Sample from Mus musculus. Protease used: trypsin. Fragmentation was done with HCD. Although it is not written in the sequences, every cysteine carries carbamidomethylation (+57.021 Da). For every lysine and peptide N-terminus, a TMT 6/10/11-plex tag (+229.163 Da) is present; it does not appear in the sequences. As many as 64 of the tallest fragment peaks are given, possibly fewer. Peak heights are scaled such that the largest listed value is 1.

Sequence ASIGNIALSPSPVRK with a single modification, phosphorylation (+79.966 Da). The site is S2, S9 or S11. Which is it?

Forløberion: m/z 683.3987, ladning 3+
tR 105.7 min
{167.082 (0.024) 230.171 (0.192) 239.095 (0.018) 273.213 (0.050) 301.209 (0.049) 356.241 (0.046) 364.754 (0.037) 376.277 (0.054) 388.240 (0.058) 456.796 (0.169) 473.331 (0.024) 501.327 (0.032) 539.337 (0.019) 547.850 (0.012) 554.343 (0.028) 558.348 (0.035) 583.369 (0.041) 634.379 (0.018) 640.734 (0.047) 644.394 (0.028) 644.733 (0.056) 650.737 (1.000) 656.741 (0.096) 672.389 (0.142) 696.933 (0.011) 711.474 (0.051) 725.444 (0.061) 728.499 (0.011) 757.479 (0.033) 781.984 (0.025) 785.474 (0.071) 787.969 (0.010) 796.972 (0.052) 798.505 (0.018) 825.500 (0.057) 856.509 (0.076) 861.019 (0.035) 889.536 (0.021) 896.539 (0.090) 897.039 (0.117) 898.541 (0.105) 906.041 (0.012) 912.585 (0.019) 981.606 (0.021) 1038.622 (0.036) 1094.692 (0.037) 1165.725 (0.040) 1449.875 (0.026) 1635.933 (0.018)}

The site is S9, that is, ASIGNIALS[Phospho]PSPVRK. Compatible with y6(2+) at 456.796 and y6 at 912.585: S9. Not compatible: S11. Looking at b5 at 672.389, b6 at 785.474 and b7 at 856.509, the match is with S9, not with S2.

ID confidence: 0.99
Annotated peaks:
376.277,y1 +K
728.499,y4 +PVR
364.754,y4(2+)
912.585,y6 +PS
456.796,y6(2+)
301.209,b1 +A
388.240,b2 +S
501.327,b3 +I
558.348,b4 +G
672.389,b5 +N
785.474,b6 +I
856.509,b7 +A
711.474,y4-17
356.241,y4-17(2+)
798.505,y5-17
981.606,y7-98
1094.692,y8-98
547.850,y8-98(2+)
1165.725,y9-98
583.369,y9-98(2+)
696.933,y11-98(2+)
1449.875,y12-98
725.444,y12-98(2+)
781.984,y13-98(2+)
825.500,y14-98(2+)
1038.622,b9-98
787.969,b14-98(2+)
273.213,a1
473.331,a3
644.394,a5
757.479,a6
650.737,parent-98(3+)
230.171,whole tag